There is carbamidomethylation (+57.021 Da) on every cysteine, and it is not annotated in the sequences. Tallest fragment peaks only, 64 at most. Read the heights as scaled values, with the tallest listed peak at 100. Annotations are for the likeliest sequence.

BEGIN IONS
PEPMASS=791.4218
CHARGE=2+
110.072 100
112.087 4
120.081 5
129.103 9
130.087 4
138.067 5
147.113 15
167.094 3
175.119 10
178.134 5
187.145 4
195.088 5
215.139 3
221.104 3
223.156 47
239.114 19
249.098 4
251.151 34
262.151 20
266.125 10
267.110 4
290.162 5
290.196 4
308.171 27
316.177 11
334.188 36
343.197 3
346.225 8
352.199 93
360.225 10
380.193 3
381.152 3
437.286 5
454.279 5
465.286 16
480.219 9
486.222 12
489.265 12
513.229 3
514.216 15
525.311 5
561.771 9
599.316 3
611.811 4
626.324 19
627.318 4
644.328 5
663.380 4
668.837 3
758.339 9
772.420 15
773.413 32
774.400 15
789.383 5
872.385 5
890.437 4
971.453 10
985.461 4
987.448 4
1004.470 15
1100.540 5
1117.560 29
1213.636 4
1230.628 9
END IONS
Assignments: {"147.113": "y1 +K", "360.225": "y3 +NV", "489.265": "y4 +E", "626.324": "y5 +H", "789.383": "y6 +Y", "890.437": "y7 +T", "1004.470": "y8 +N", "1117.560": "y9 +L", "1230.628": "y10 +I", "215.139": "b2 +LT", "352.199": "b3 +H", "465.286": "b4 +I", "611.811": "b10(2+)", "668.837": "b11(2+) +N", "129.103": "y1-H2O", "130.087": "y1-NH3", "343.197": "y3-NH3", "987.448": "y8-NH3", "1100.540": "y9-NH3", "1213.636": "y10-NH3", "334.188": "b3-H2O", "187.145": "a2", "437.286": "a4", "221.104": "int. TH-H2O", "223.156": "int. HI-CO", "239.114": "int. TH", "249.098": "int. HE-H2O", "251.151": "int. HI", "267.110": "int. HE", "381.152": "int. HEN", "480.219": "int. HENV", "110.072": "immonium H"}
Suggested sequence: LTHILNTYHENVK (0.99)
Mods: none | Chemical formula: C71H112N20O21 | Calculated mass: 1580.8311 Da | Precursor error: -1.3 ppm | Matched intensity: 66% | Protein: Glycerol-3-phosphate dehydrogenase [NAD(+)] (NCU00742, Q7SED6) | Location: 197-209 | Observed mass: 1580.829 Da

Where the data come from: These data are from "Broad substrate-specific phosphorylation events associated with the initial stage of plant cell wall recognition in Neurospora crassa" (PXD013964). The sample under study is from Neurospora crassa. Experimental condition: strain: FGSC 2489; genotype: wild type; medium: Vogel's salts, pre-grown on 2% sucrose; treatment: D-galacturonic acid + L-rhamnose; dose: 1 mM each; time: 2 minute. Proteins were subjected to digestion with trypsin. Measured on Q Exactive.